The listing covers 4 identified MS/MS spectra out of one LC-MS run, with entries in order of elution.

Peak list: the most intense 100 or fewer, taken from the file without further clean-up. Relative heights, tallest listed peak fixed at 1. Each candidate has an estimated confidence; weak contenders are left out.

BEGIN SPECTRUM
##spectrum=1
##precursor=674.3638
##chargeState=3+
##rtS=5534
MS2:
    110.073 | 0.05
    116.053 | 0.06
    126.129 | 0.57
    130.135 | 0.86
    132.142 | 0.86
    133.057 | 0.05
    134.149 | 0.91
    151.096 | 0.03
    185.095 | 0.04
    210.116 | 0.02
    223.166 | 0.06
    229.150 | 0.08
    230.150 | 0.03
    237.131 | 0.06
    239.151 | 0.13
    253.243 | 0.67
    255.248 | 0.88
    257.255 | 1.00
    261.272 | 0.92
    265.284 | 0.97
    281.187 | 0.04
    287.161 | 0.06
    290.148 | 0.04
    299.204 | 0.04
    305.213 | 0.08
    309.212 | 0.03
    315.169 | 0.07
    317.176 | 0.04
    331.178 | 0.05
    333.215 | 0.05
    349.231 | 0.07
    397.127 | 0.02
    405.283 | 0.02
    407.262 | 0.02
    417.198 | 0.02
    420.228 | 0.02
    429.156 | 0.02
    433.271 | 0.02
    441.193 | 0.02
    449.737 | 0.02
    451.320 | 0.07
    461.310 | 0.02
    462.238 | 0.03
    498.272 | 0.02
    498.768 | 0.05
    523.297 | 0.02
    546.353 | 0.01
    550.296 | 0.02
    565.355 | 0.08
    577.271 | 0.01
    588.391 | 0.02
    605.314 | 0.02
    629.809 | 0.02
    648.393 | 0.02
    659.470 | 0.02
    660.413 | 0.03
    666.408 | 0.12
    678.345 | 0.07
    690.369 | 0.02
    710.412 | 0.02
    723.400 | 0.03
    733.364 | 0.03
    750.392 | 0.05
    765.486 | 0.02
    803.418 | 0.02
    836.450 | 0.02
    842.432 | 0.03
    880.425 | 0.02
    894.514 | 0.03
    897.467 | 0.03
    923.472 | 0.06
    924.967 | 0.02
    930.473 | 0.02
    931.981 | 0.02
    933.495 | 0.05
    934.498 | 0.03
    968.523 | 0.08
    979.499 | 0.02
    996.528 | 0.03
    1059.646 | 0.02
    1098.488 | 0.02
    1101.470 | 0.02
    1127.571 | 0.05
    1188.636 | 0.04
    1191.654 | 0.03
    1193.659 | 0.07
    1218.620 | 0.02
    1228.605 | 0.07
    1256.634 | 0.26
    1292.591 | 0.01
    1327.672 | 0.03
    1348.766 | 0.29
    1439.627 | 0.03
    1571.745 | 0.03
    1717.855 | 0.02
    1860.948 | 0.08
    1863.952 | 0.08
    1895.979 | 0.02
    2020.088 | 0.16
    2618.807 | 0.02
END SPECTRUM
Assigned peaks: tag reporter = 126.129, tag reporter = 130.135, tag reporter = 132.142, tag reporter = 134.149, cleaved tag = 305.213, y1 = 451.320, b1 = 461.310, b5^2 = 498.768, y2 = 565.355, y3-H2O = 648.393, y3 = 666.408, b8^2 = 678.345, b3-NH3 = 733.364, b3 = 750.392, y4 = 765.486, b4-NH3 = 880.425, y5 = 894.514, b4 = 897.467, b5-NH3 = 979.499, b5 = 996.528, b6 = 1127.571, b7 = 1256.634
Matches:
1) (+304.21)-RC(+57.02)EFVMEVTNK(+304.21) (0.90)
Elemental formula: C75[13C]14H147N19[15N]4O25S2 | Taxon: Cricetulus griseus | Order taken from the database: C2-E3

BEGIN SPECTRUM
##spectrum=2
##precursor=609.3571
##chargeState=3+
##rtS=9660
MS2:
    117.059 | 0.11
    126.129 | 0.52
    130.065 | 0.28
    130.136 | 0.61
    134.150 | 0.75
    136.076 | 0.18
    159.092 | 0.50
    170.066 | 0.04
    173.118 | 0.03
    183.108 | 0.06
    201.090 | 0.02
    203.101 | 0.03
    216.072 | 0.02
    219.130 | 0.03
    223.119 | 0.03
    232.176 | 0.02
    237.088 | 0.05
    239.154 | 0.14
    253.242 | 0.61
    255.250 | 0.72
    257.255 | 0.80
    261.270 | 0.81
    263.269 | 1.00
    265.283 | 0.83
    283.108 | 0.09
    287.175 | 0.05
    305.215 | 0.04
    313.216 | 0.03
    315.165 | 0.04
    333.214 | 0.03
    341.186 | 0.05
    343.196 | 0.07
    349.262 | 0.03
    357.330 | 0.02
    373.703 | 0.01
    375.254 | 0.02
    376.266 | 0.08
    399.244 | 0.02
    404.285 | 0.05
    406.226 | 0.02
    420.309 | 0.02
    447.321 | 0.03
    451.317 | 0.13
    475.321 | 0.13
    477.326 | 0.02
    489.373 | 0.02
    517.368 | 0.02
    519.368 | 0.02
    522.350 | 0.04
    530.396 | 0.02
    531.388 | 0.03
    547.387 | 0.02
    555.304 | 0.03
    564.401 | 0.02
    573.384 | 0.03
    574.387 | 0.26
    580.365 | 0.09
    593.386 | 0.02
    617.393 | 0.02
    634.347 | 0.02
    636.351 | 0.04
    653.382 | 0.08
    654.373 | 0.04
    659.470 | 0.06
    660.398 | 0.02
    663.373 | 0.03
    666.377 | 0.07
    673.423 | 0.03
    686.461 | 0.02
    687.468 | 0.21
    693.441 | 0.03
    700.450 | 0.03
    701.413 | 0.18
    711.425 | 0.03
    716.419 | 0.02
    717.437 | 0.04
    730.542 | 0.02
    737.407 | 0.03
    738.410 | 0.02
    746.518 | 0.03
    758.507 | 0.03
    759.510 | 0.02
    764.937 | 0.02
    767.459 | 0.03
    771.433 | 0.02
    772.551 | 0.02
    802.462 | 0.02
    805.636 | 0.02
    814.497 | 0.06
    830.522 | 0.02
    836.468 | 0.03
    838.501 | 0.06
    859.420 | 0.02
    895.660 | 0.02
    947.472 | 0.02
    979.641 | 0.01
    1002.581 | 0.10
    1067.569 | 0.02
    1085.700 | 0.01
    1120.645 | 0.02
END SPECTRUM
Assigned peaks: tag reporter = 126.129, tag reporter = 130.136, tag reporter = 134.150, cleaved tag = 305.215, b1 = 404.285, y1 = 451.317, a2 = 489.373, b2 = 517.368, b3 = 574.387, y2 = 580.365, b4 = 687.468, y3 = 693.441, b5 = 758.507, b5 13C = 759.510, b7 = 1002.581
Matches:
1) (+304.21)-VIGLAEDMLEK(+304.21) (0.90)
Elemental formula: C69[13C]14H142N14[15N]4O24S | Taxon: Cricetulus griseus | Order taken from the database: E6-D7

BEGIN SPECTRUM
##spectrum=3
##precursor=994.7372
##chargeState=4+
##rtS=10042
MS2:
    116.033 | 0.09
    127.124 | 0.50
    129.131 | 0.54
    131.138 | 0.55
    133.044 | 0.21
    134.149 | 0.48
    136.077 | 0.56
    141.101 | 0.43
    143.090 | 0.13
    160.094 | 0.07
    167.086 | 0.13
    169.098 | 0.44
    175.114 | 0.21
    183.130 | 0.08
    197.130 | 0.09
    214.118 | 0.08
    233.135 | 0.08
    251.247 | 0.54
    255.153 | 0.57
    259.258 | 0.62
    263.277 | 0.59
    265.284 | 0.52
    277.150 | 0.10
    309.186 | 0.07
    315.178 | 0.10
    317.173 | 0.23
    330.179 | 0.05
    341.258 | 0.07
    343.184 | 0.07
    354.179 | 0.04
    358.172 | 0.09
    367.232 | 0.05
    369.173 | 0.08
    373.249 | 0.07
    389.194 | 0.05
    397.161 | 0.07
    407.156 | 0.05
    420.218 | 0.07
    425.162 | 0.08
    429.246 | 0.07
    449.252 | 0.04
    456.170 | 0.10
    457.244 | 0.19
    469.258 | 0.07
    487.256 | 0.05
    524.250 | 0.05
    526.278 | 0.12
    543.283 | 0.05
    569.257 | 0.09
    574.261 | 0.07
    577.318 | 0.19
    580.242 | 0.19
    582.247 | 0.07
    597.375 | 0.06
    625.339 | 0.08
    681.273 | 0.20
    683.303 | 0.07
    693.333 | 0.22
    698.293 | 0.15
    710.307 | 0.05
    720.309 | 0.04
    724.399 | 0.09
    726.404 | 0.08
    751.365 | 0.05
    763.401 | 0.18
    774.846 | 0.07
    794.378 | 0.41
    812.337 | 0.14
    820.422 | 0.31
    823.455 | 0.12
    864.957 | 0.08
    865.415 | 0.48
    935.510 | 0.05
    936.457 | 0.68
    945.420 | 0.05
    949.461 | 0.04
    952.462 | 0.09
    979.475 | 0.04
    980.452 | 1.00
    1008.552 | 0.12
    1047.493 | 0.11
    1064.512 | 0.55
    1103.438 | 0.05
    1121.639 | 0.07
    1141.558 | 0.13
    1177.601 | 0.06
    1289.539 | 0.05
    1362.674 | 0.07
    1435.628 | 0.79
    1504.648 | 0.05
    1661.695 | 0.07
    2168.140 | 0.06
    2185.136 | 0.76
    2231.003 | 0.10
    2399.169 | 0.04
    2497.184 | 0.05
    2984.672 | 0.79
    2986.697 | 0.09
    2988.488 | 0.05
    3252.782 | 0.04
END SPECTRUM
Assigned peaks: tag reporter = 127.124, tag reporter = 129.131, tag reporter = 131.138, imm(C(cam)) = 133.044, tag reporter = 134.149, imm(Y) = 136.077, int(PA-CO) = 141.101, int(PA) = 169.098, int(VGG) = 214.118, int(PPY) = 358.172, int(VPAV) = 367.232, y4 = 420.218, int(PDNE) = 456.170, int(PPYV) = 457.244, y10-NH3^2 = 524.250, int(PDNEL) = 569.257, b3 = 577.318, y5 = 580.242, y6 = 693.333, int(PDNELE) = 698.293, b4 = 763.401, y7 = 794.378, b5 = 820.422, y18^2 = 864.957, y8 = 865.415, y9 = 936.457, a6 = 952.462, b6 = 980.452, y10-NH3 = 1047.493, y10 = 1064.512, y11 = 1177.601, b9-NH3 = 1289.539, y14 = 1362.674, b10 = 1435.628, y22 = 2185.136, b17-NH3 = 2231.003, b20-H2O = 2497.184
Matches:
1) (+304.21)-GSQWGC(+57.02)PDNELENPPYVPAVVGGALQAATIC(+57.02)ASSR (0.90)
Elemental formula: C165[13C]7H268N46[15N]2O56S2 | Order taken from the database: G1-Q3, P7-E10, L11-N13, P14-V17, P18-V21, G22-A24, A32-R35

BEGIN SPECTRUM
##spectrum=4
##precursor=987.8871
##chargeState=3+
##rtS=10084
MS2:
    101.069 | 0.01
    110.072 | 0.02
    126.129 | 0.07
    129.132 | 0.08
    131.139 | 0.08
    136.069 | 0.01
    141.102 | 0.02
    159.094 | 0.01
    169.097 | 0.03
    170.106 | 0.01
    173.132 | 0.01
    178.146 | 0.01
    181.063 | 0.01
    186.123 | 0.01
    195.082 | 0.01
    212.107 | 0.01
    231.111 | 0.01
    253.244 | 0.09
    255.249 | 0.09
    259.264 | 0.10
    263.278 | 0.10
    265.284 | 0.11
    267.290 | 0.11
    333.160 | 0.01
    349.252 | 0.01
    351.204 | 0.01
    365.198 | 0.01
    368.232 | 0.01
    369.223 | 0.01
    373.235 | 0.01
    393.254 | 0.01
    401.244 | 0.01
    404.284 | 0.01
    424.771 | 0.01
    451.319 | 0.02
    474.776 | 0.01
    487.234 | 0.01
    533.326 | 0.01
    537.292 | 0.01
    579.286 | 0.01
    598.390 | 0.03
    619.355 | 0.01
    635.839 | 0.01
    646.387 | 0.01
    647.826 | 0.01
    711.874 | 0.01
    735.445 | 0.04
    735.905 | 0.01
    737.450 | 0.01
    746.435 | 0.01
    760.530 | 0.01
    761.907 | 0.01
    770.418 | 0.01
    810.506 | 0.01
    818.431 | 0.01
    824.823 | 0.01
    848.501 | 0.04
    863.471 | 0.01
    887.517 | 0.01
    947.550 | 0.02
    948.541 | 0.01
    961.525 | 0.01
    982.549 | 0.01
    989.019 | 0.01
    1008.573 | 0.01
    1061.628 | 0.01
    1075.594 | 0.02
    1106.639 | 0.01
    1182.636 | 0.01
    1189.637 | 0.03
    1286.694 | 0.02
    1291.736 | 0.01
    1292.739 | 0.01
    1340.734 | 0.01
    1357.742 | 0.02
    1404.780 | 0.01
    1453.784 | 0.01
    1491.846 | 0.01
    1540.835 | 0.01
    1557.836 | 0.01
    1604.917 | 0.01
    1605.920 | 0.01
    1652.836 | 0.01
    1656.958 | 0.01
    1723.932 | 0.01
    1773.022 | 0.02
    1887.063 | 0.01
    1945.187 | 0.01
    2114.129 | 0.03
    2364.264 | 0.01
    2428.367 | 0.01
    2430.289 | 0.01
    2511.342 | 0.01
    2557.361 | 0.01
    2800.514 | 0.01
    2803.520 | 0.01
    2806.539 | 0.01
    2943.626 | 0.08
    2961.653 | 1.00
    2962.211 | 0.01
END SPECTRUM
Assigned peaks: imm(H) = 110.072, tag reporter = 126.129, tag reporter = 129.132, tag reporter = 131.139, y3^2 = 368.232, b1 = 404.284, y4^2 = 424.771, y1 = 451.319, b2 = 533.326, y2 = 598.390, y3 = 735.445, y10^2 = 746.435, b6 = 947.550, y6 = 1061.628, b7 = 1075.594, b19^2 = 1182.636, b8 = 1189.637, b9 = 1286.694, y8 = 1291.736, b10 = 1357.742, b11-NH3 = 1453.784, y10 = 1491.846, b12-NH3 = 1540.835, b12 = 1557.836, y11 = 1604.917, y11 13C = 1605.920, y13 = 1773.022, y14 = 1887.063, b17 = 2114.129, b19 = 2364.264, b20 = 2511.342, prec = 2961.653
Matches:
1) (+304.21)-VELSDVQNPAISITENVLHFK(+304.21) (0.90)
Elemental formula: C121[13C]14H219N29[15N]4O40 | Taxon: Cricetulus griseus | Order taken from the database: L3-V6, T14-E15, N16-V17

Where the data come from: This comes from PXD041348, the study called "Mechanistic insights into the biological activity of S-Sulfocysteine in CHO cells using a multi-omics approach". The sample material stems from Cricetulus griseus. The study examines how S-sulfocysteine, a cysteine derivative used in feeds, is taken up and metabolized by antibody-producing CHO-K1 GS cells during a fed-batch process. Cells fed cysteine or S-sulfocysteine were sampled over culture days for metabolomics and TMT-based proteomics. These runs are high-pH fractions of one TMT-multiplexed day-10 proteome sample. Experimental condition: run type: fraction series; strain: CHO-K1 GS; material: cells; extract: tryptic peptides, high pH reversed-phase fraction; fraction: fraction 3. Digested with trypsin. Instrument | timsTOF Pro.